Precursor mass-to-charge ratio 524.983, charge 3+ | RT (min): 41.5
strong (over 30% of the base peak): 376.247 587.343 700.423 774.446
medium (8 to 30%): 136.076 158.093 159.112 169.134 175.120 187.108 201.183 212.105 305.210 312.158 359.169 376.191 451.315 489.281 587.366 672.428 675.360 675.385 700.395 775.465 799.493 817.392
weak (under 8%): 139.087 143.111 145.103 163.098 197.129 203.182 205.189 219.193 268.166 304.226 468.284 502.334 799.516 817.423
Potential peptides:
1. [iTRAQ8plex]-APNLVVSVLGGSR (99%)
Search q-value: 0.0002 | Species: Felis catus | Precursor neutral mass: 1571.927 Da | Residues the ladder does not order: P2-N3, S7-V8, G10-S12
Peak annotations:
175.120,y1
376.191,y4
489.281,y5
675.385,y7
774.446,y8
376.247,b1
587.343,b3
700.423,b4
799.493,b5
158.093,y1-NH3
359.169,y4-NH3
672.428,a4
159.112,int(VS-CO)
187.108,int(VS)
305.210,tag ion

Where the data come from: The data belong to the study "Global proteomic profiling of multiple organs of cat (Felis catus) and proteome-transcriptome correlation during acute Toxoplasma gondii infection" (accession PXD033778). Species: Felis catus. The sample: time: 7 days post-infection. The protease used was trypsin. MS/MS acquired on TripleTOF 5600.